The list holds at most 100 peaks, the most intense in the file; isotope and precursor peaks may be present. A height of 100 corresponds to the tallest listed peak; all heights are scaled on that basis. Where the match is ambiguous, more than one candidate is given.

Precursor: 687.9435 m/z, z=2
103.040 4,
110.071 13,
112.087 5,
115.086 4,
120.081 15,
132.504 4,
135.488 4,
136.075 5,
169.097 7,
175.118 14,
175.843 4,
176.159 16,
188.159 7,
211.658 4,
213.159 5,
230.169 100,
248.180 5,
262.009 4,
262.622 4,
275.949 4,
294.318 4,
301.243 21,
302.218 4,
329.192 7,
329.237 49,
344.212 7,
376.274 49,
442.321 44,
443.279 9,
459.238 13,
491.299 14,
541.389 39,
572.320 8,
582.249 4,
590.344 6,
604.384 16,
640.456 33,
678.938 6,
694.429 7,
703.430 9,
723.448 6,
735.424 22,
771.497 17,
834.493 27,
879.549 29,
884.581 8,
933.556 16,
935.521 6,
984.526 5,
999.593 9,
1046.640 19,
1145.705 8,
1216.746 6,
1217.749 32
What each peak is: 376.27 (y1 +K(+229.16)), 491.30 (y2 +D), 604.38 (y3 +I), 735.42 (y4 +M), 834.49 (y5 +V), 933.56 (y6 +V), 1046.64 (y7 +L), 329.24 (b1 +(+229.16)-V), 442.32 (b2 +L), 541.39 (b3 +V), 640.46 (b4 +V), 771.50 (b5 +M), 884.58 (b6 +I), 301.24 (a1), 678.94 (precursor-18^2+), 213.16 (internal LV), 230.17 (tag ion)
Possible peptides:
1. (+229.16)-VLVVMIDK(+229.16), probability 0.99
Mods: a TMT 6/10/11-plex tag on the N-terminus and a TMT 6/10/11-plex tag on K8
Share of listed intensity explained: 61%
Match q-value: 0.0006
Neutral mass: 1373.872 Da

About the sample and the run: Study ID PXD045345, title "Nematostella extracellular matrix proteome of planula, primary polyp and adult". The material is from Nematostella vectensis. Sample details: material: decellularized mesoglea (extracellular matrix). Digested with trypsin. Mass spectrometer: Q Exactive.